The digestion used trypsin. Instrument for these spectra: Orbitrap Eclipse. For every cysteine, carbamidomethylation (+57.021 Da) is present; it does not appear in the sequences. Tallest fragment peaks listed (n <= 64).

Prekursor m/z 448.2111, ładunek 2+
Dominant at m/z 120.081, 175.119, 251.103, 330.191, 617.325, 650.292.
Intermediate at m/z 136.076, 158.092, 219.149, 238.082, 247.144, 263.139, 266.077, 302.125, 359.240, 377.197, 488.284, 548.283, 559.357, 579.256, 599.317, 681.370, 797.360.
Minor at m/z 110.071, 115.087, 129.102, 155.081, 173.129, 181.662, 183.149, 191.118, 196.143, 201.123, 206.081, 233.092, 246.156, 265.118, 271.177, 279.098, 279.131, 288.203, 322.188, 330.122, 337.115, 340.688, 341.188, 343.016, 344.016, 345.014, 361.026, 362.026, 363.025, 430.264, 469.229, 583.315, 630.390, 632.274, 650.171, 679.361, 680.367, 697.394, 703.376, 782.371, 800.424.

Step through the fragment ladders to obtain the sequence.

A neutral mass of 894.408 Da follows from the precursor at m/z 448.2111 with charge 2+.

y ions: C-terminus first, starting mass water plus a proton (19.018):
y1 175.119: +156.101 = R
y2 288.203: +113.084 = L/I
y3 359.240: +71.037 = A
y4 488.284: +129.044 = E
y5 617.325: +129.041 = E
Last y -> MH+ (whole peptide): 278.09 = maybe D + Y, or F + M, or M + M(+15.99); order not shown

Together the steps give [gap 278.09]EEALR, with each open stretch written as its mass. Mass does not tell L from I, so L stands for either.

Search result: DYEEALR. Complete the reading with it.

DY weighs 278.090, for the gap of 278.09.
Its calculated mass is 894.408 Da, and the precursor gives 894.408.

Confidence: 99%
Fragment ions:
136.08  immonium Y
158.09  y1-NH3
175.12  y1
251.10  a2
271.18  y2-NH3
279.10  b2
288.20  y2
359.24  y3
488.28  y4
599.32  y5-H2O
617.33  y5
Probable second peptide in the scan: VFASDMAR (2+, m/z 448.72): y2 246.16, b2 247.14, y3 377.20, y5 579.26, y6 650.29, y7 797.36